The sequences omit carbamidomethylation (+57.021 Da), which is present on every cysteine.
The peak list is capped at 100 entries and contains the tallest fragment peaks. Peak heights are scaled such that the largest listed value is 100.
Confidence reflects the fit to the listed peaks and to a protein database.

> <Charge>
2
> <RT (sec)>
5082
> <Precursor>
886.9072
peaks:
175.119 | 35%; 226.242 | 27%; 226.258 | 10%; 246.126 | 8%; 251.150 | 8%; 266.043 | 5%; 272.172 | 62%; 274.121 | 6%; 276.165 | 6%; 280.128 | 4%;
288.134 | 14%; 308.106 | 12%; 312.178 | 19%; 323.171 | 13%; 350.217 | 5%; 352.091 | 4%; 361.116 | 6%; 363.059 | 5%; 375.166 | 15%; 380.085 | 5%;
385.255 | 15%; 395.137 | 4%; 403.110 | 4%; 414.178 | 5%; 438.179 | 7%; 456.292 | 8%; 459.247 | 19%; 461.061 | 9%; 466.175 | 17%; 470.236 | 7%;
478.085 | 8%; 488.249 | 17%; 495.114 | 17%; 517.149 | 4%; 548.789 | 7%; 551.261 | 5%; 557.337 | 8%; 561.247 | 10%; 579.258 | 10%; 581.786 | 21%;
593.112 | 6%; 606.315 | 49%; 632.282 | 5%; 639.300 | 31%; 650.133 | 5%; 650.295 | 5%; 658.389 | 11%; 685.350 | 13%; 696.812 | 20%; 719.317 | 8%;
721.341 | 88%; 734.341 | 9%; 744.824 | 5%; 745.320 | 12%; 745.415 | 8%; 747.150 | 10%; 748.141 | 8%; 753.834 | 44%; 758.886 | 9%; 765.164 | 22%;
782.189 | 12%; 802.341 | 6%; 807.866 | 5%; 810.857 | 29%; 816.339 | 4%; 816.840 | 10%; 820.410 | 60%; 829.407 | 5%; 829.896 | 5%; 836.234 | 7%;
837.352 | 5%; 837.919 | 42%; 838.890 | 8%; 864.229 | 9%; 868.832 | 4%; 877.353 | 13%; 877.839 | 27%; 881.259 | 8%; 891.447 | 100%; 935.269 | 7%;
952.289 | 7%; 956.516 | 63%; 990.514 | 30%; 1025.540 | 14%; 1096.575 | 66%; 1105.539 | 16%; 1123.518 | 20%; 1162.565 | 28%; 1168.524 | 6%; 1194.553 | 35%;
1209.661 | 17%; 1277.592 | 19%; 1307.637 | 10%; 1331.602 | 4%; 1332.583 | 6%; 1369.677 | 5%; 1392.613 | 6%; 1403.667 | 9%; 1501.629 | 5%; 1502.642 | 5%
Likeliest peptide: ASFCIAS[+79.9663]PNSTTALPR
Conf.: 0.99
Calculated mass: 1771.7964 Da
Precursor error: +1.9 ppm
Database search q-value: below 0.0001
Source protein: Plant intracellular Ras-group-related LRR protein 5 (PIRL5, Q5G5E0)
Protein's organism: Arabidopsis thaliana
Residues the ladder does not order: A1-S2, P8-N9
Ion assignments: y1 175.119, y2 272.172, b3-H2O 288.134, y3 385.255, internal SFC 395.137, a4 438.179, y4 456.292, b4 466.175, y11-H3PO4^2 548.789, a5 551.261, y5 557.337, b5-H2O 561.247, b5 579.258, b6-H2O 632.282, b6 650.295, y6 658.389, y13-H3PO4^2 685.350, b7-H3PO4 719.317, y13^2 734.341, y7 745.415, y14-H3PO4^2 758.886, y14^2 807.866, p-H3PO4^2 837.919, y9 956.516, y10-H3PO4 1025.540, y11-H3PO4 1096.575, y10 1123.518, y11 1194.553, y12-H3PO4 1209.661, y12 1307.637, y13-H3PO4 1369.677, b14-H3PO4 1403.667, b14 1501.629, b14 isotope 1502.642

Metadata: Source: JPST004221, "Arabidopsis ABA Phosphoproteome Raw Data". Source species: Arabidopsis thaliana. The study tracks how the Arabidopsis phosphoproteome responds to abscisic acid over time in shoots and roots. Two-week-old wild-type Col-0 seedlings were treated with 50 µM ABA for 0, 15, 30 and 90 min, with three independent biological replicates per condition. Sample details: strain: Col-0; genotype: wild type; material: root; treatment: abscisic acid (ABA); dose: 50 µM; time: 0 min; extract: phosphopeptide enrichment (HAMMOC). Protease for the digest: trypsin. Data were collected with HCD fragmentation on Q Exactive.